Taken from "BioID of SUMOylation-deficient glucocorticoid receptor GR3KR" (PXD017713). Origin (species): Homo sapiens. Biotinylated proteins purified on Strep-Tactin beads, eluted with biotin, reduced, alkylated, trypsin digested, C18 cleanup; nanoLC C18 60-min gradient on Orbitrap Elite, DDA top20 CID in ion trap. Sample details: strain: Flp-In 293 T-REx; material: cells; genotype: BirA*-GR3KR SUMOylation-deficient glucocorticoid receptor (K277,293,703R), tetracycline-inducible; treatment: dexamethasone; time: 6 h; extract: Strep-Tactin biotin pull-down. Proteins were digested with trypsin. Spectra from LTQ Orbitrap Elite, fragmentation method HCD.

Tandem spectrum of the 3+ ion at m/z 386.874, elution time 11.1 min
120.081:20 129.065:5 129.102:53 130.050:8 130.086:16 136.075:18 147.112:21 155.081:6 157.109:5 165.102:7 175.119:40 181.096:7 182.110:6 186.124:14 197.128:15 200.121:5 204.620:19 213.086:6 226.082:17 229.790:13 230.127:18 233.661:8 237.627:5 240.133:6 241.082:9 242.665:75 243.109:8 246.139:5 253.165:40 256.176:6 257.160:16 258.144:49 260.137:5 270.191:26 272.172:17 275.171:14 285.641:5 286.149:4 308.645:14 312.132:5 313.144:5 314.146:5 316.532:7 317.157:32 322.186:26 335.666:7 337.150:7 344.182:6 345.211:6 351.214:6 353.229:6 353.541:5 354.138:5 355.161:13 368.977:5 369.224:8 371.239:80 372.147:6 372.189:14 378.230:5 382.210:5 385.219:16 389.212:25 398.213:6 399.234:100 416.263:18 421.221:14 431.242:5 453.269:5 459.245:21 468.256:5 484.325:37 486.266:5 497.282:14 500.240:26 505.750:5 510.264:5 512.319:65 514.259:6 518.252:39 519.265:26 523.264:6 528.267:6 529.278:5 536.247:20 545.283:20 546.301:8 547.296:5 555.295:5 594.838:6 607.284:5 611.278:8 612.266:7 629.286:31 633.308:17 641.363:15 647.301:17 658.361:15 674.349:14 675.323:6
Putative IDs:
  LREIEENQK | confident
Modifications: none
Monoisotopic mass: 1157.6041 Da
Explained intensity: 46%
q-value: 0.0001
Precursor neutral mass: 1157.600 Da
Order taken from the database: none
Peaks accounted for: [(129.102, "y1-H2O"), (130.086, "y1-NH3"), (147.112, "y1"), (200.121, "b3 2+"), (253.165, "b2-NH3"), (257.160, "y2-H2O"), (258.144, "y2-NH3"), (270.191, "b2"), (275.171, "y2"), (371.239, "a3"), (372.189, "y3-NH3"), (382.210, "b3-NH3"), (389.212, "y3"), (399.234, "b3"), (484.325, "a4"), (500.240, "y4-H2O"), (512.319, "b4"), (514.259, "y8-H2O 2+"), (518.252, "y4"), (523.264, "y8 2+"), (629.286, "y5-H2O"), (641.363, "b5"), (647.301, "y5")]
Looks chimeric with: RVETSEHFR (3+, m/z 387.53): y1 175.119, b2 256.176, y2 322.186, b3 385.219, y3 459.245, b4 486.266, y5 675.323